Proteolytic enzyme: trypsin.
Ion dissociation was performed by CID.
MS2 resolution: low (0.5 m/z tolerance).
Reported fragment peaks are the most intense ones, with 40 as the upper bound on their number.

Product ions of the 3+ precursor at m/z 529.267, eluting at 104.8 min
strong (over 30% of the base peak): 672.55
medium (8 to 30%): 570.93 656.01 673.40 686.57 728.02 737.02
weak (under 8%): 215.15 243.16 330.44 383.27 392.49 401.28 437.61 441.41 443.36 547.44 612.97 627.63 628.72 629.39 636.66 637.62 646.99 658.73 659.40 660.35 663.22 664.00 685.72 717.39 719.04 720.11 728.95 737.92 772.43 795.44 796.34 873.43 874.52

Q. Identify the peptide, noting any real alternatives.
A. IESYGYTLFEVHK, very high, 99%

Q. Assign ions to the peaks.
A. 215.15 -> a_2+, 243.16 -> b_2+, 547.44 -> y_9++, 628.72 -> y_10++, 659.40 -> y_5+, 660.35 -> y_5+ 13C, 672.55 -> y_11++, 728.02 -> y_12-H2O++, 737.02 -> y_12++, 772.43 -> y_6+